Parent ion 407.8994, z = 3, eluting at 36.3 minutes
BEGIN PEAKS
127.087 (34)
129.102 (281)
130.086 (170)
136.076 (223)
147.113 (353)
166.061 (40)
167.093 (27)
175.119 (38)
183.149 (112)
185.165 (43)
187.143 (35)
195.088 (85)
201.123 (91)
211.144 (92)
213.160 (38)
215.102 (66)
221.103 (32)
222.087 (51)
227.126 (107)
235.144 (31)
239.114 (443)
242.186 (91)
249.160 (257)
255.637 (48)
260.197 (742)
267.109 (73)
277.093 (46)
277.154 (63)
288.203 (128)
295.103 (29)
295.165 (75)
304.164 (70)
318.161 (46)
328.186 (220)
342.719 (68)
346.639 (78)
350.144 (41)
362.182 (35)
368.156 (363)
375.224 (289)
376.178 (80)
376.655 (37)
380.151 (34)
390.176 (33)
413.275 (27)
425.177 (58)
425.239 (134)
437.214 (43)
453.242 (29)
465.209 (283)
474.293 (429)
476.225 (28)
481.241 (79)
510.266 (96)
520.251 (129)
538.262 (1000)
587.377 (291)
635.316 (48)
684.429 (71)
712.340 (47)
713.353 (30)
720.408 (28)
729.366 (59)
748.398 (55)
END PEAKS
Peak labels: y1 +K 147.113; y2 +L 260.197; y3 +D 375.224; y4 +V 474.293; y5 +L 587.377; y6 +P 684.429; y6^2 342.719; b2 +TH 239.114; b3 +E 368.156; b4 +L 481.241; b5 +G 538.262; b6 +P 635.316; b6^2 318.161; b7 +L 748.398; y1-H2O 129.102; y1-NH3 130.086; y2-H2O 242.186; b2-H2O 221.103; b3-H2O 350.144; b5-H2O 520.251; a4 453.242; a5 510.266; a7 720.408; internal PL-CO 183.149; internal LV-CO 185.165; internal PL 211.144; internal LV 213.160; internal VD 215.102; internal HE 267.109; internal LVD 328.186; internal PLVD 425.239; internal HELG 437.214
Peptide call: THELGPLVDLK
Certainty: 0.99
Alternatives: none
PTMs: none
Chemical formula: C55H92N14O17
Theoretical neutral mass: 1220.6765 Da
Share of listed intensity explained: 72%
Bonds covered: 9 of 10
Source protein: Neuronal cell adhesion molecule (NRCAM, Q92823)
Location: 995-1005
Protein's organism: Homo sapiens
Peptide ends: one end was not made by the enzyme

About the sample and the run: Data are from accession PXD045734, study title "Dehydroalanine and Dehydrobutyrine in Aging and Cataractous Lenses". The sample was taken from Homo sapiens. Recorded for this sample: material: lens fiber cells; extract: urea-insoluble fraction. Enzyme used for proteolysis: trypsin. Instrument: Q Exactive (fragmentation by HCD).